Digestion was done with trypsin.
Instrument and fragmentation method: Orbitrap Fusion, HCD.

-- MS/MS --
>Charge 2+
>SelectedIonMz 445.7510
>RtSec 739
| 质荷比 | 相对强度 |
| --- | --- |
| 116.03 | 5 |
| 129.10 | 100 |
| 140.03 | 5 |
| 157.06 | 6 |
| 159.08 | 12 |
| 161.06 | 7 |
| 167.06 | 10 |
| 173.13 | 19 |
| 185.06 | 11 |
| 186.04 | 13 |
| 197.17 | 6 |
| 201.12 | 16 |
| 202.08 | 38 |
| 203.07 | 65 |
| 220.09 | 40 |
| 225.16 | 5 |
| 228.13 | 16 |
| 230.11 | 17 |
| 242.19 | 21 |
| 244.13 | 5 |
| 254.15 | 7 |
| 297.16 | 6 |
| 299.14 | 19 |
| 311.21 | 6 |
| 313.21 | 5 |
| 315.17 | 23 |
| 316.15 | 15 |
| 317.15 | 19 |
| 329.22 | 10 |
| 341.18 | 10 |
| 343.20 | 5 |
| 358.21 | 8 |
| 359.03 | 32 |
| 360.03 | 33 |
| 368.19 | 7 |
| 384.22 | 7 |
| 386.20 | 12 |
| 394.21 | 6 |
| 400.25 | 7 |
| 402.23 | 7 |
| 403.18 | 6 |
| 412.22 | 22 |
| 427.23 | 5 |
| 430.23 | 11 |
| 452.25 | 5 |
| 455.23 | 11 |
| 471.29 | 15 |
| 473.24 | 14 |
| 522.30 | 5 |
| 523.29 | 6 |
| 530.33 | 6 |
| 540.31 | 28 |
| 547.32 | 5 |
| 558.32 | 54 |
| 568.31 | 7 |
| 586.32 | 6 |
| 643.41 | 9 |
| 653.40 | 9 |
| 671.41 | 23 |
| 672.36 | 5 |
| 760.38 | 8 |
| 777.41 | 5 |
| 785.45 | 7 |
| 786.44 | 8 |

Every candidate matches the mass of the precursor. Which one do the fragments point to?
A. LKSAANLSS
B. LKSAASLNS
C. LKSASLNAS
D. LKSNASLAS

LKSAASLNS, choice B. Matched b and y fragment ions: 6 for A, 9 for B, 5 for C and 4 for D.

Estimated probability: 0.99
Assigned peaks: 203.07 = y2-NH3, 558.32 = b6, 220.09 = y2, 202.08 = y2-H2O, 540.31 = b6-H2O, 315.17 = y3-H2O, 671.41 = b7, 242.19 = b2, 317.15 = internal SAAS, 173.13 = internal SL-CO, 230.11 = internal SAA, 228.13 = internal LN, 201.12 = internal SL, 316.15 = y3-NH3, 471.29 = b5, 473.24 = y5-H2O, 159.08 = internal SA, 386.20 = internal ASLN, 329.22 = b3, 653.40 = b7-H2O, 643.41 = a7, 358.21 = internal KSAA, 760.38 = y8-NH3, 785.45 = b8, 400.25 = b4, 384.22 = b8-H2O++, 530.33 = a6, 403.18 = y4-NH3, 311.21 = b3-H2O, 777.41 = y8, 225.16 = b2-NH3, 343.20 = internal AASL